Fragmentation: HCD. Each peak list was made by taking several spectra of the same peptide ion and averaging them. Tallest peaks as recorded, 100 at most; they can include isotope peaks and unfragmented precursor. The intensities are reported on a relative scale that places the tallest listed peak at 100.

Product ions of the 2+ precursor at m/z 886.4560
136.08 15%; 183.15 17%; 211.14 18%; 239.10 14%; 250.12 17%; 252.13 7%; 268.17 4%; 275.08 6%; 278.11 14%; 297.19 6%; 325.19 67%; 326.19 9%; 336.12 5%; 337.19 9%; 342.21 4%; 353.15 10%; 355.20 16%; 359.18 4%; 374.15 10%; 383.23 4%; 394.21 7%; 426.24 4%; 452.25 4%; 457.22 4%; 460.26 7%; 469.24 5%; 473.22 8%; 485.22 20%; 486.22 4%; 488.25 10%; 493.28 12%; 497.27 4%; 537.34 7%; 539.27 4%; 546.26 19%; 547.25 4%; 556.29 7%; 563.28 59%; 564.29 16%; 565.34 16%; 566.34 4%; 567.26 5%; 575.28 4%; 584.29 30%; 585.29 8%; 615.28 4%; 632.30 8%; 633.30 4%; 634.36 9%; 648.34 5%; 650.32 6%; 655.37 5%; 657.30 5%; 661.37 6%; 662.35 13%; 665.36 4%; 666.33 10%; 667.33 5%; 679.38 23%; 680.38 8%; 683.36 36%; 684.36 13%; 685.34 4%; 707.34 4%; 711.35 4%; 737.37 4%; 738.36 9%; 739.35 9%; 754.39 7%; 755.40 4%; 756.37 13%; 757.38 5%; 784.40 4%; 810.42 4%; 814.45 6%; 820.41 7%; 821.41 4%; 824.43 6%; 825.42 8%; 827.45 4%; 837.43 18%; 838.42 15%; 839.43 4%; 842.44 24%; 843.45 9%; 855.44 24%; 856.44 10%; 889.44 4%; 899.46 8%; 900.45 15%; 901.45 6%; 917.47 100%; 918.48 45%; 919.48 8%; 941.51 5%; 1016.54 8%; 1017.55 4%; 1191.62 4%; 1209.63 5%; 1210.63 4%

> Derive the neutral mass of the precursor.
(m/z − 1.00728) × 2 = 1770.897 Da.

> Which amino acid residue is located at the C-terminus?
It is glycine (G).

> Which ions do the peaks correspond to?
239.10: y2, 353.15: y3, 563.28: y5, 650.32: y6, 707.34: y7, 917.47: y9, 1016.54: y10, 383.23: b4, 497.27: b5, 756.37: b7, 855.44: b8, 1209.63: b12, 336.12: y3-NH3, 546.26: y5-NH3, 632.30: y6-H2O, 899.46: y9-H2O, 900.45: y9-NH3, 252.13: b3-H2O, 738.36: b7-H2O, 739.35: b7-NH3, 837.43: b8-H2O, 1191.62: b12-H2O, 827.45: a8, 268.17: internal PLG, 325.19: internal PLN, 355.20: internal PLGS, 359.18: internal C(cam)VV, 374.15: internal NC(cam)V, 426.24: internal TPLN, 452.25: internal PLGSP, 473.22: internal NC(cam)VV, 485.22: internal PLNC(cam), 488.25: internal PLNY, 565.34: internal PLGSPL, 584.29: internal PLNC(cam)V, 683.36: internal PLNC(cam)VV, 136.08: Imm-Y, 326.19: internal PLN iso1, 486.22: internal PLNC(cam) iso1, 547.25: y5-NH3 iso1, 564.29: y5 iso1, 566.34: internal PLGSPL iso1, 585.29: internal PLNC(cam)V iso1, 633.30: y6-H2O iso1, 684.36: internal PLNC(cam)VV iso1, 757.38: b7 iso1, 838.42: b8-H2O iso1, 839.43: b8-H2O iso2, 856.44: b8 iso1, 901.45: y9-NH3 iso1, 918.48: y9 iso1, 919.48: y9 iso2, 1017.55: y10 iso1, 1210.63: b12 iso1

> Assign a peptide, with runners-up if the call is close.
ATPLNC(cam)VVPLGSPLNYG
Posterior probability: 99%

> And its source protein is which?
Keratin-associated protein 7-1 (KRTAP7-1, Q8IUC3), residues 27 to 43.

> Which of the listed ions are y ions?
y2, y3, y5, y6, y7, y9 and y10.

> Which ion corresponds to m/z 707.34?
m/z 707.34 represents y7, namely the last 7 residues (GSPLNYG), charge 1+.